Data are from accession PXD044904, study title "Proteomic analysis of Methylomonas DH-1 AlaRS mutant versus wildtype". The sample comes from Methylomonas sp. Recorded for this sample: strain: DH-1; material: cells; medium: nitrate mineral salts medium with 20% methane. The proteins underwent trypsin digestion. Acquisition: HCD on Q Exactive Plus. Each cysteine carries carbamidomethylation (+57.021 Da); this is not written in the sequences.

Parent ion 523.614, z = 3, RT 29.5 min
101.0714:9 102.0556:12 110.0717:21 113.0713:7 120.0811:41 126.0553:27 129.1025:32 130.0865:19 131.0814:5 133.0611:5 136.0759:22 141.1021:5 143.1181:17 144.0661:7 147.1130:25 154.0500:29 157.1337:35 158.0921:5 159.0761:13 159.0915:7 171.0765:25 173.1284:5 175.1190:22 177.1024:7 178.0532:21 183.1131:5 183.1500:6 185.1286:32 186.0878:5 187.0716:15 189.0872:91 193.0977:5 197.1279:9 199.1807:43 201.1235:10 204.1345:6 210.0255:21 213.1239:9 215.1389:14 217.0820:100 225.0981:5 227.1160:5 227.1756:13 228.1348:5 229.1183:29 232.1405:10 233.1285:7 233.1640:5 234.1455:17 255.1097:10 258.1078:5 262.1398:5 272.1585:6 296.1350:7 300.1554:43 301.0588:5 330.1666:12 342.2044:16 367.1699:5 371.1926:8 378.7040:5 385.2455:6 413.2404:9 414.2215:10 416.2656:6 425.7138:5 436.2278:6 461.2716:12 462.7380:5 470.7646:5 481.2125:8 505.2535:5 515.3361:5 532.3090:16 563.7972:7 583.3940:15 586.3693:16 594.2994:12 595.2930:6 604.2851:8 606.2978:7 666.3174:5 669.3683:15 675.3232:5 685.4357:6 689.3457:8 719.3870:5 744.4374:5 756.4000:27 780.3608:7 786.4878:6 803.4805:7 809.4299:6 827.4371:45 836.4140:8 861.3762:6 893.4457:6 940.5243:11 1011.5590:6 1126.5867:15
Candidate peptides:
* SELIDAIASHANLSK - high, 99%
Mods: none
Elemental formula: C67H113N19O24
Intensity explained: 44%
Cleavages seen: 12 of 14
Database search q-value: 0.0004
Measured neutral mass: 1567.820 Da
Stretches of unproven order: S1-E2, N12-L13
Fragment assignments: 102.0556 is imm E, 110.0717 is imm H, 129.1025 is y1-18, 130.0865 is y1-17, 147.1130 is y1, 189.0872 is a2, 217.0820 is b2, 234.1455 is y2, 272.1585 is int. IAS, 296.1350 is int. ASH, 300.1554 is int. IDA, 330.1666 is b3, 342.2044 is int. LID, 367.1699 is int. ASHA, 371.1926 is int. DAIA, 378.7040 is y7^2+, 413.2404 is int. LIDA, 414.2215 is y8^2+, 436.2278 is int. HANL, 461.2716 is y4, 470.7646 is y9^2+, 532.3090 is y5, 563.7972 is y11^2+, 669.3683 is y6, 756.4000 is y7, 809.4299 is y8-18, 827.4371 is y8, 940.5243 is y9, 1011.5590 is y10, 1126.5867 is y11